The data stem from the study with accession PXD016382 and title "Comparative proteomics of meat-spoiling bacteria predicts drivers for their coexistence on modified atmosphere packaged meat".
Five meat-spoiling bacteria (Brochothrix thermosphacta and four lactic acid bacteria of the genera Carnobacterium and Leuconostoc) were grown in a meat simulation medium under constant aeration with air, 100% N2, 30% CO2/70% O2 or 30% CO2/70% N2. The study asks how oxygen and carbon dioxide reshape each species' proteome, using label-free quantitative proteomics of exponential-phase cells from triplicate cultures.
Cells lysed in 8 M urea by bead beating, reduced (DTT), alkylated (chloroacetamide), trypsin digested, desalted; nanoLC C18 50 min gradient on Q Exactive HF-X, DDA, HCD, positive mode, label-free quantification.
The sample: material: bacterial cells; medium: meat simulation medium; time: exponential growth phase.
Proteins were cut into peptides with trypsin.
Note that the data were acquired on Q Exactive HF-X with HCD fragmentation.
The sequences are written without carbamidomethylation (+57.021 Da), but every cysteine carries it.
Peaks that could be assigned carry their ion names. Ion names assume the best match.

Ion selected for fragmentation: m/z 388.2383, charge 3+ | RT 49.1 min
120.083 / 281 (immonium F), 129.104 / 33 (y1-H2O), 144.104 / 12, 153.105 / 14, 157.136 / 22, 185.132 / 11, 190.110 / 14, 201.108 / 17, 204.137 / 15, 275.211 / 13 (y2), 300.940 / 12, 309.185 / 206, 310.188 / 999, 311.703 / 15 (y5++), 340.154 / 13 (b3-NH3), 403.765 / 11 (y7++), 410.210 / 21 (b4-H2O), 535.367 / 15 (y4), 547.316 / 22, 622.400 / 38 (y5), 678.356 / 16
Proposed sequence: QDLALSFLKK (prob. 0.90)
Elemental formula: C54H91N13O15
Theoretical neutral mass: 1161.6758 Da
Error: +14.9 ppm
Intensity explained: 25%
Bond coverage: 4 of 9
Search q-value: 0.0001
Protein match: Phosphoglycerate kinase (pgk, A0A1D2KJJ8)
Position in protein: 243-252
Protein's organism: Brochothrix thermosphacta
Measured neutral mass: 1161.693 Da
Order not fixed by the main ion series: Q1-L3, A4-L5, F7-L8